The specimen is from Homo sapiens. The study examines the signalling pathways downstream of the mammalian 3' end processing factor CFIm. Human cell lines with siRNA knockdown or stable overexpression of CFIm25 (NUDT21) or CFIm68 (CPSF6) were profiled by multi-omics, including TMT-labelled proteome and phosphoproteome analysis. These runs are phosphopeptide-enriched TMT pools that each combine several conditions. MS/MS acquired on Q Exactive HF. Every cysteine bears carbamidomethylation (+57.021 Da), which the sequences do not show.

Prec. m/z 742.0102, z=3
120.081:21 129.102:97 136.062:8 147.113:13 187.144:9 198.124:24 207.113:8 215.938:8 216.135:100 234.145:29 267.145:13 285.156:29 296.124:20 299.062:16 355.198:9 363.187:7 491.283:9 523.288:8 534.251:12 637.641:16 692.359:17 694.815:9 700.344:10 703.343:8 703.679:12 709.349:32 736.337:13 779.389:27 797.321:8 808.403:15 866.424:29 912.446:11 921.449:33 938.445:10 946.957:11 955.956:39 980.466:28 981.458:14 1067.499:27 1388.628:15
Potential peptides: {"SKS(+79.97)PEKVSSFSNSSSNKESK": "98%"}
Modified residues: phosphorylation on S3 | Formula: C88H147N26O39P | Error: +1.4 ppm | Matched intensity: 80% | Taxon: Homo sapiens
Fragment annotation:
120.081 21 imm. F
129.102 97 y1-H2O
136.062 8 ?
147.113 13 y1
187.144 9 ?
198.124 24 b2-H2O
207.113 8 ?
215.938 8 ?
216.135 100 b2
234.145 29 y2
267.145 13 ?
285.156 29 b3-H3PO4
296.124 20 ?
299.062 16 ?
355.198 9 internal PEK
363.187 7 y3
491.283 9 y4
523.288 8 ?
534.251 12 y10^2+
637.641 16 ?
692.359 17 y6
694.815 9 y13^2+
700.344 10 ?
703.343 8 ?
703.679 12 ?
709.349 32 precursor-H3PO4^3+
736.337 13 precursor-NH3^3+
779.389 27 y7
797.321 8 ?
808.403 15 y15^2+
866.424 29 y8
912.446 11 ?
921.449 33 y17^2+
938.445 10 ?
946.957 11 b18-H3PO4^2+
955.956 39 y18-H3PO4^2+
980.466 28 y9
981.458 14 y9 M+1
1067.499 27 y10
1388.628 15 y13